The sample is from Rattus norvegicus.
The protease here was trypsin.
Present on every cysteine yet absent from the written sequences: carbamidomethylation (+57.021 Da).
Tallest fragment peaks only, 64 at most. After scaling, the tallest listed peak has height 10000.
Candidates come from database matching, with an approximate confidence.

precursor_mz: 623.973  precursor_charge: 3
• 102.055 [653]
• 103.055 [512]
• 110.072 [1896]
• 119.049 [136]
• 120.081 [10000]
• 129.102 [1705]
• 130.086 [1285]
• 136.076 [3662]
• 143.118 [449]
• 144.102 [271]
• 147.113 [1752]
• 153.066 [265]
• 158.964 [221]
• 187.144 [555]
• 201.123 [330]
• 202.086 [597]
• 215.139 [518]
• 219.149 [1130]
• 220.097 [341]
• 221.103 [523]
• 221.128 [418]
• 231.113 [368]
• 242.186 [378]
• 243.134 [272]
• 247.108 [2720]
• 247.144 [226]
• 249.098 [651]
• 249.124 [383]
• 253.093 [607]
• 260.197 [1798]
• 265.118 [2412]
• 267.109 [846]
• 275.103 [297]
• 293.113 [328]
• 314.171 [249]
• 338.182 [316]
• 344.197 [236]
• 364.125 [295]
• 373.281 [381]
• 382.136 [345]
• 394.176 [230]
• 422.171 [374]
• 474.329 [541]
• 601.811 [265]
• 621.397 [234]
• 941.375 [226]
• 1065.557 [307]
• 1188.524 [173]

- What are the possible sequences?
  EYFVEHDGGNTFTILK
Match confidence: 0.99

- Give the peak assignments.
  147.113 y1, 260.197 y2, 373.281 y3, 187.144 y3^2, 474.329 y4, 621.397 y5, 1065.557 y10, 601.811 y11^2, 293.113 b2, 129.102 y1-18, 130.086 y1-17, 242.186 y2-18, 275.103 b2-18, 422.171 b3-18, 394.176 b6-18^2, 102.055 a1, 265.118 a2, 215.139 TI internal, 219.149 FV-28 internal, 221.128 TF-28 internal, 231.113 TF-18 internal, 247.144 FV internal, 249.098 EH-18 internal, 249.124 TF internal, 253.093 HD internal, 267.109 EH internal, 364.125 EHD-18 internal, 382.136 EHD internal, 110.072 immonium H, 120.081 immonium F, 136.076 immonium Y

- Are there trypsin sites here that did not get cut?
  No site was missed.

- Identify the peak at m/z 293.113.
  The peak at m/z 293.113 belongs to b2, i.e. the first 2 residues (EY), charge 1+.

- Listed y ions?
  y1, y2, y3, y4, y5, y10 and y11.